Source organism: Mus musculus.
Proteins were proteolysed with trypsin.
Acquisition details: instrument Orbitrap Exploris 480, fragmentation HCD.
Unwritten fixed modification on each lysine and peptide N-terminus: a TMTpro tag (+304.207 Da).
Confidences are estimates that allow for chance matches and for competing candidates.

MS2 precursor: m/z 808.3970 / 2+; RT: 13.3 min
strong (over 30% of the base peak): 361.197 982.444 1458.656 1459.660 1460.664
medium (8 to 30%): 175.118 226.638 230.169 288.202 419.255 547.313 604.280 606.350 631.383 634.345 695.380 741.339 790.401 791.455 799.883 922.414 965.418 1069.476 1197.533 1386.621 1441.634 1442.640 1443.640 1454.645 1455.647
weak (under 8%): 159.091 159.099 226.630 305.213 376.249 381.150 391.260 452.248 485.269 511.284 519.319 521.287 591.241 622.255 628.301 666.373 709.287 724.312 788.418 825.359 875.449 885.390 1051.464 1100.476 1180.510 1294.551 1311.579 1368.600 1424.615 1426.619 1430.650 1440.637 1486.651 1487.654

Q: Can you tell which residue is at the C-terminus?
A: Arginine [R].

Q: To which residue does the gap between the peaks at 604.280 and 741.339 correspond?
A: That is a gap of 137.059, so it matches histidine (H) (residue mass 137.059).

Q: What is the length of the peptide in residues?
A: A total of 12 residues.

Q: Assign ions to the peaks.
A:
y9	982.444
y2	361.197
y1	175.118
b3	634.345
y10	1069.476
b1	419.255
b2	547.313
y5	604.280
precursor-NH3^2	799.883
y9-NH3	965.418
y11	1197.533
y6	741.339
a3	606.350
b6	875.449
intact tag	305.213
y6-NH3	724.312
a2	519.319
y8	885.390
b10^2	628.301
b5	788.418
y11-NH3	1180.510
y10-H2O	1051.464
imm(W)	159.091
a1	391.260
int. HGGE	381.150

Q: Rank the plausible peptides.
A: NQSPGSHGGEWR
Match confidence: high, 99%

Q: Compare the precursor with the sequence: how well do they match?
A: Calc. m/z 808.3985, error -1.8 ppm.

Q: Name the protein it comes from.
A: Starch-binding domain-containing protein 1 (Stbd1, Q8C7E7), residues 135 to 146.

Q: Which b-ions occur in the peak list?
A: b1, b2, b3, b5, b6 and b10.

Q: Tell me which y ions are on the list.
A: y1, y2, y5, y6, y8, y9, y10 and y11.